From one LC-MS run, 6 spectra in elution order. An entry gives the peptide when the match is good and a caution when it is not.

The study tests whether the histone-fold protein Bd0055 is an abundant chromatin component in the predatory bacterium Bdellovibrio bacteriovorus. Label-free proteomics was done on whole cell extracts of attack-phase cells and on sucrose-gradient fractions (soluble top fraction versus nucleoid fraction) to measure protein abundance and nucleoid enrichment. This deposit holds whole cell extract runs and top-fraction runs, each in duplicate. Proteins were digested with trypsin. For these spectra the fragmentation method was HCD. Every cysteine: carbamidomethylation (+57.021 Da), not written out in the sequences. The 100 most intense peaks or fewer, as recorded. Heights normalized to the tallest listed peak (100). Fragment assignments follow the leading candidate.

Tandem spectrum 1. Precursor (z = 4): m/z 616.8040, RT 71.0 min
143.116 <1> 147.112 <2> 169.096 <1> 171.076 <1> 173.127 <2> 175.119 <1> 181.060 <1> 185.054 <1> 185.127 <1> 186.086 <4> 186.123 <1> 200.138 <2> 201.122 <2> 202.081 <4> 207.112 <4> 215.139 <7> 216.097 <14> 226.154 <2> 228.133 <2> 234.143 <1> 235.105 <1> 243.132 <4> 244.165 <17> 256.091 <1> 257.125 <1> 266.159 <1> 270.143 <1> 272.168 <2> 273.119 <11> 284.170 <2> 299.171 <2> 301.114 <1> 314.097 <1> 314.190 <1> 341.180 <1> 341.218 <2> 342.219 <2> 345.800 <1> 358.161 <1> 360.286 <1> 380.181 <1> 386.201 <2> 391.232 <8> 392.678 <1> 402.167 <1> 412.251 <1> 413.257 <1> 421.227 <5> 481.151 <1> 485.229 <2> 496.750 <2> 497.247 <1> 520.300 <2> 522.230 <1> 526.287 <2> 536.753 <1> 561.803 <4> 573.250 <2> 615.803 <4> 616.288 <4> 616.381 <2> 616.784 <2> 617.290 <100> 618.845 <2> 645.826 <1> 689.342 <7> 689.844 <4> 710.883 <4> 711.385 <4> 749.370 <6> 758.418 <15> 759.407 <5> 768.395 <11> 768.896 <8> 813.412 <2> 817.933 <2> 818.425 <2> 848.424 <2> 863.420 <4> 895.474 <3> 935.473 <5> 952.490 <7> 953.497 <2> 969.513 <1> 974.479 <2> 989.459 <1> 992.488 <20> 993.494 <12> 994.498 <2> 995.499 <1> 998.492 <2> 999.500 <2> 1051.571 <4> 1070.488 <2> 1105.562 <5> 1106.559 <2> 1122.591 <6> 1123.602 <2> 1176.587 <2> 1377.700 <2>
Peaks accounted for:
| m/z | ion |
|---|---|
| 992.488 | y9+ |
| 216.097 | internal SAG |
| 993.494 | y9+ M+1 |
| 273.119 | internal TGN |
| 689.342 | y13++ |
| 215.139 | a2+ |
| 749.370 | y6+ |
| 421.227 | y3+ |
| 1105.562 | y10+ |
| 935.473 | y8+ |
| 243.132 | b2+ |
| 689.844 | y13++ M+1 |
| 520.300 | y4+ |
| 284.170 | y2+ |
| 848.424 | y7+ |
| 974.479 | y19++ |
| 1176.587 | y11+ |
| 147.112 | y1+ |
| 994.498 | y9+ M+2 |
| 1106.559 | y10+ M+1 |
| 573.250 | b6+ |
| 496.750 | y9++ |
| 1377.700 | y13+ |
| 299.171 | internal NAI |
| 386.201 | internal TGNI |
| 995.499 | y9+ M+3 |
| 645.826 | y12++ |
| 358.161 | b3+ |
| 257.125 | internal AGQ |
| 266.159 | y2-H2O+ |
Putative IDs: {"IEDSAGQTGNISNAIGSVNDVHHK as its M+1 isotope": "98%"}
Elemental formula: C101H163N33O39 | Calculated mass: 2462.1786 Da | Share of listed intensity explained: 31%

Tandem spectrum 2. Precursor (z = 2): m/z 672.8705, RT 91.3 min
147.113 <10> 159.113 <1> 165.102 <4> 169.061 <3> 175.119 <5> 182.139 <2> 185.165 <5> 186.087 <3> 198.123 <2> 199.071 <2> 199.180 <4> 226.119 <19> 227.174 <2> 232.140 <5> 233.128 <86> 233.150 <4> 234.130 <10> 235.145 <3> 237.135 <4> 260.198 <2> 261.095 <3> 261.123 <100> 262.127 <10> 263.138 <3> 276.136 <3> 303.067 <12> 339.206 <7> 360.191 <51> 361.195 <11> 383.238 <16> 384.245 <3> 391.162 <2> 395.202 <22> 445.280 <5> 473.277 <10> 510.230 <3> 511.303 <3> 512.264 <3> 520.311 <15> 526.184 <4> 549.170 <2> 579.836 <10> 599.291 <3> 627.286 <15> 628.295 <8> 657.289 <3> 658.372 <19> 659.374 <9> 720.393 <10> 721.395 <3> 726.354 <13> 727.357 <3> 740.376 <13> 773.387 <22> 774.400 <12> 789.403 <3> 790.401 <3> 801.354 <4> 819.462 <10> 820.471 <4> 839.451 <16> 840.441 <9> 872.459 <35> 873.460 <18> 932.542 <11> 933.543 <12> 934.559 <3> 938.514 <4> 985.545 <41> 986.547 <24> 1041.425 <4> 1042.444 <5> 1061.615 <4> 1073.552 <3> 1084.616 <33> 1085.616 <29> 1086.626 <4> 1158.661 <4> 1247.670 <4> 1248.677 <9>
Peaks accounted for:
| m/z | ion |
|---|---|
| 261.123 | b2+ |
| 233.128 | a2+ |
| 360.191 | b3+ |
| 985.545 | y8+ |
| 872.459 | y7+ |
| 1084.616 | y9+ |
| 1085.616 | y9+ M+1 |
| 986.547 | y8+ M+1 |
| 773.387 | y6+ |
| 658.372 | y5+ |
| 873.460 | y7+ M+1 |
| 383.238 | y3+ |
| 361.195 | b3+ M+1 |
| 262.127 | b2+ M+1 |
| 473.277 | b4+ |
| 234.130 | a2+ M+1 |
| 147.113 | y1+ |
| 659.374 | y5+ M+1 |
| 445.280 | a4+ |
| 1086.626 | y9+ M+2 |
| 237.135 | internal HV |
| 1247.670 | y10+ |
| 276.136 | internal FQ |
| 512.264 | internal FQHV |
| 384.245 | y3+ M+1 |
| 235.145 | internal YV-CO |
| 511.303 | y4+ |
| 263.138 | internal YV |
| 391.162 | internal DFQ |
Putative IDs: {"PYVIVDFQHVK": "90%"}
Elemental formula: C65H97N15O16 | Calculated mass: 1343.7238 Da | Error: +2.0 ppm | Share of listed intensity explained: 63%

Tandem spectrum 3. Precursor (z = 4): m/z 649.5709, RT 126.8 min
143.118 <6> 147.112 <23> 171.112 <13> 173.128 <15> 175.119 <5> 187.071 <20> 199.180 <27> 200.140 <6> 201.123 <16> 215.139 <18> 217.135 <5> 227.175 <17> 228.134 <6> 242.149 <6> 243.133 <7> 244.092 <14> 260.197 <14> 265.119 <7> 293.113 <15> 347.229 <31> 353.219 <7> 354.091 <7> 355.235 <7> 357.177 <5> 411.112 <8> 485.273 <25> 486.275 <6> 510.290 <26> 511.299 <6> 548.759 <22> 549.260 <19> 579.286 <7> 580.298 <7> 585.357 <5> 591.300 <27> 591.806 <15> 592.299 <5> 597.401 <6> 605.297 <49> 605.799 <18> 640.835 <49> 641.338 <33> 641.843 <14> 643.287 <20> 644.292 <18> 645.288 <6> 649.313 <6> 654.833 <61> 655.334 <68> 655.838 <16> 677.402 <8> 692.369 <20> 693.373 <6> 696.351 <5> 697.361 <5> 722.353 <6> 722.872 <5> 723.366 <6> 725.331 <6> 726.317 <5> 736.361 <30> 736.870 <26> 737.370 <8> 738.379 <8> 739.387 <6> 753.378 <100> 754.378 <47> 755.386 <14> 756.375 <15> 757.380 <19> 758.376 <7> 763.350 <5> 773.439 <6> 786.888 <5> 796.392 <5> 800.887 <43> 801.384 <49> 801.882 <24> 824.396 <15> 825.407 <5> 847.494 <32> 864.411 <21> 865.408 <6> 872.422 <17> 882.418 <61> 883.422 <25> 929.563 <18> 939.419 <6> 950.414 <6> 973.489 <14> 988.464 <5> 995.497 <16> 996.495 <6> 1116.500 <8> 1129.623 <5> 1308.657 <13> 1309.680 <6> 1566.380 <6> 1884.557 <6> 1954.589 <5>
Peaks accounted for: none
Putative IDs: unknown

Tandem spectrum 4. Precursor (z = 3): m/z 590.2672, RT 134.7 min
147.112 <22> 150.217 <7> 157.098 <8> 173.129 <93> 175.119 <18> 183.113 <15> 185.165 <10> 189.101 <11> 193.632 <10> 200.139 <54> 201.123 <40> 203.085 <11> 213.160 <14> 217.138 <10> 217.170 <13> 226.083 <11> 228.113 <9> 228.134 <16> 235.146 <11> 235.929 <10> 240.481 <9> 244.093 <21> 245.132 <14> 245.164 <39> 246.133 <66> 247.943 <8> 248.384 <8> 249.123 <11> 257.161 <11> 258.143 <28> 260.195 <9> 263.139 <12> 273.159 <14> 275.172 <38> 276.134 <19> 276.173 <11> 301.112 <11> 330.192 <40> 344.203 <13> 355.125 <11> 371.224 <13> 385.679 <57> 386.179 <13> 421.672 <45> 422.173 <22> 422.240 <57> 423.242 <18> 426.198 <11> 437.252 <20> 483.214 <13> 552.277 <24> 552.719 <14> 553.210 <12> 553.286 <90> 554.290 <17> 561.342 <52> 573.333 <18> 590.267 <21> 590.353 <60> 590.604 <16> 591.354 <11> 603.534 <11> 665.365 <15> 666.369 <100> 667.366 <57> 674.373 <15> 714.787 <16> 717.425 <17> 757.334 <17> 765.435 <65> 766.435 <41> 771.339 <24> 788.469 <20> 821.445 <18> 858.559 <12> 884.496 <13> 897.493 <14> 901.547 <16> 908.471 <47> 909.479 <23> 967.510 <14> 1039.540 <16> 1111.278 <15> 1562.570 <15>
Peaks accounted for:
| m/z | ion |
|---|---|
| 200.139 | a2+ |
| 771.339 | y13++ |
| 552.277 | y4+ |
| 590.267 | p+++ |
| 437.252 | y3+ |
| 175.119 | y1+ |
| 714.787 | y12++ |
| 228.134 | b2+ |
| 590.604 | p+++ M+1 |
| 665.365 | y5+ |
| 483.214 | y7++ |
Putative IDs: {"NILGSGFDFDLDVYR, carrying a calcium ion in place of two protons (+37.947 Da) at an undetermined site": "40%", "other": "60%"}

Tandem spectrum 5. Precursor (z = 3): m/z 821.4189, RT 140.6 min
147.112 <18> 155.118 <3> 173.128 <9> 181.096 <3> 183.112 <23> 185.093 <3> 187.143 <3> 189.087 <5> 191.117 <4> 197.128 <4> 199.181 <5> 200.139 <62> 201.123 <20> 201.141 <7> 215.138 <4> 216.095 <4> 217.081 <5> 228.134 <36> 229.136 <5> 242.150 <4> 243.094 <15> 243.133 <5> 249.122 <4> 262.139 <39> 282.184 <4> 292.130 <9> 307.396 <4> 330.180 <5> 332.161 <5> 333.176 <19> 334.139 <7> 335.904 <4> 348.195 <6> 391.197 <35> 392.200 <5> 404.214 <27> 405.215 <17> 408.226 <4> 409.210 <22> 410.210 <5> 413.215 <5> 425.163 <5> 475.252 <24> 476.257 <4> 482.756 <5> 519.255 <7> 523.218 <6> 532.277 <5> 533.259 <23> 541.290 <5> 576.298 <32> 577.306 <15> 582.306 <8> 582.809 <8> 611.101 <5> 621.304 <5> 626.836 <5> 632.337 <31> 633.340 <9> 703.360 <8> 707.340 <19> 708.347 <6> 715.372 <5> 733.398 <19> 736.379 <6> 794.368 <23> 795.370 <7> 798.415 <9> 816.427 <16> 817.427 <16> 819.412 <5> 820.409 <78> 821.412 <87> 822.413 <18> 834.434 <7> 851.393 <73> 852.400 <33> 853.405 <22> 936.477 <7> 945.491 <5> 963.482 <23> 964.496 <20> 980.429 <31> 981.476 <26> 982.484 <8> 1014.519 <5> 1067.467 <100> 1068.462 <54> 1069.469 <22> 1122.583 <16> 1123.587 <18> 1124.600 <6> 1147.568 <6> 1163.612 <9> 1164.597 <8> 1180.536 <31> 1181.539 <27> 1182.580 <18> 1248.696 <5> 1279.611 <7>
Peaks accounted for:
| m/z | ion |
|---|---|
| 1067.467 | y11+ |
| 851.393 | y9+ |
| 200.139 | a2+ |
| 1068.462 | y11+ M+1 |
| 262.139 | y2+ |
| 228.134 | b2+ |
| 391.197 | b3+ |
| 852.400 | y9+ M+1 |
| 576.298 | y6+ |
| 1180.536 | y12+ |
| 980.429 | y10+ |
| 632.337 | b5+ |
| 1181.539 | y12+ M+1 |
| 404.214 | y4+ |
| 475.252 | y5+ |
| 183.112 | internal VT-H2O |
| 794.368 | y8+ |
| 963.482 | b8-H2O+ |
| 853.405 | y9+ M+2 |
| 1069.469 | y11+ M+2 |
| 201.123 | internal VT |
| 333.176 | y3+ |
| 707.340 | y7+ |
| 733.398 | b6+ |
| 147.112 | y1+ |
| 405.215 | internal LYQ |
| 816.427 | b7-H2O+ |
| 817.427 | b7-H2O+ M+1 |
| 577.306 | y6+ M+1 |
| 1163.612 | b10-H2O+ |
| 292.130 | internal YQ |
| 173.128 | internal VT-CO |
| 633.340 | b5+ M+1 |
| 1164.597 | b10-NH3+ |
| 795.370 | y8+ M+1 |
| 1279.611 | y13+ |
| 519.255 | b4+ |
| 201.141 | a2+ M+1 |
| 834.434 | b7+ |
| 708.347 | y7+ M+1 |
| 392.200 | b3+ M+1 |
| 217.081 | internal SE |
| 229.136 | b2+ M+1 |
| 715.372 | b6-H2O+ |
| 189.087 | internal SE-CO |
| 197.128 | internal LT-H2O |
| 476.257 | y5+ M+1 |
| 242.150 | internal QL |
| 249.122 | internal TF |
| 215.138 | internal LT |
| 187.143 | internal LT-CO |
Putative IDs: {"NLYQLTTFVTVISEGSMTAAADK as its M+2 isotope": "99%"}
Elemental formula: C108H174N26O37S | Calculated mass: 2459.2254 Da | Share of listed intensity explained: 66%

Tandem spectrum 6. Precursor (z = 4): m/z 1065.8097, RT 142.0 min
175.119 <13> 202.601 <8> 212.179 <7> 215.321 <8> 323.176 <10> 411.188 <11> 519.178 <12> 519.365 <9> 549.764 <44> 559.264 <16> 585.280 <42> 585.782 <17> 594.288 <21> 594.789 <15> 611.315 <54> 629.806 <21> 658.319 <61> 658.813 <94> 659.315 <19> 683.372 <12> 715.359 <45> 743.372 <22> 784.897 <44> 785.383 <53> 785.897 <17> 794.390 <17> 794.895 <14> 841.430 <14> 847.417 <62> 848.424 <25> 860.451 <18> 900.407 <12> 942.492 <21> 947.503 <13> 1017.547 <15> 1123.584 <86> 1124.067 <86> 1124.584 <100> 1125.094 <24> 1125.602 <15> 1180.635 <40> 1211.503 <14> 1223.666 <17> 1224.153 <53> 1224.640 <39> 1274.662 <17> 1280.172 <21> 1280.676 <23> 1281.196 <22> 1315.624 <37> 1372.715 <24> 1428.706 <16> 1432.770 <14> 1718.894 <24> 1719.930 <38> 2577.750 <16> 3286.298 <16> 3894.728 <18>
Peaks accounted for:
| m/z | ion |
|---|---|
| 1123.584 | y20++ |
| 658.319 | b13++ |
| 611.315 | y5+ |
| 784.897 | b16-H2O++ |
| 549.764 | b10-H2O++ |
| 585.280 | b11-H2O++ |
| 1315.624 | b13+ |
| 1718.894 | y15+ |
| 1372.715 | y12+ |
| 1280.676 | y23++ M+1 |
| 743.372 | b15++ |
| 1280.172 | y23++ |
| 594.288 | b11++ |
| 629.806 | b12++ |
| 585.782 | b11-H2O++ M+1 |
| 1274.662 | y36+++ |
| 1428.706 | b14+ |
| 1017.547 | y9+ |
| 594.789 | b11++ M+1 |
| 841.430 | b17-H2O++ |
| 175.119 | y1+ |
Putative IDs: {"DHIAHLCPATAAGIGTLLSLPTETVFQAVQQAVHVSFTTR as its M+2 isotope": "90%"}
Elemental formula: C189H301N53O57S | Calculated mass: 4257.2005 Da | Share of listed intensity explained: 38%